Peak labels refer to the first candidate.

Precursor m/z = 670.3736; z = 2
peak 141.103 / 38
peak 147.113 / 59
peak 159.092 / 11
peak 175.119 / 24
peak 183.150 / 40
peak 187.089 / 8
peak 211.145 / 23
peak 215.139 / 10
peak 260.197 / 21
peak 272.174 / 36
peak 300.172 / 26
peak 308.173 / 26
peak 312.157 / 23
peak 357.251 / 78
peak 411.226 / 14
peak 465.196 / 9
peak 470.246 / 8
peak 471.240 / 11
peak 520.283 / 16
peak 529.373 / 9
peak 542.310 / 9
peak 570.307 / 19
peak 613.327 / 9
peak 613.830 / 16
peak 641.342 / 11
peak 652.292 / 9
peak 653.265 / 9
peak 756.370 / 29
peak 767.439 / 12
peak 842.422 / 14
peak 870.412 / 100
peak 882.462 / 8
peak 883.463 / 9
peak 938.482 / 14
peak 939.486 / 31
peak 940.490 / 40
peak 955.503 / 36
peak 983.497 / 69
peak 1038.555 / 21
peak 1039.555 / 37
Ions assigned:
147.11: y1
260.20: y2
357.25: y3
613.83: y10++
308.17: b2
471.24: b3
570.31: b4
641.34: b5
756.37: b6
870.41: b7
983.50: b8
542.31: a4
842.42: a7
955.50: a8
183.15: internal-IP-CO
211.15: internal-IP
Best hit: IH[Carbamidomethyl]YVADNIPIK, 75%

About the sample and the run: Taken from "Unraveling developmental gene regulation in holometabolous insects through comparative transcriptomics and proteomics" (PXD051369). In terms of species, the sample is from Bombyx mori. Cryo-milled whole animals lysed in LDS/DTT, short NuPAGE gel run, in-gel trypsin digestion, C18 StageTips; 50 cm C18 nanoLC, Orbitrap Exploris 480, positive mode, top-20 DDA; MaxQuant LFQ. Sample details: material: whole animal; time: pupa, day 3 post-pupation; stage: pupa. The digest was prepared with trypsin. Data were collected with HCD fragmentation on Orbitrap Exploris 480.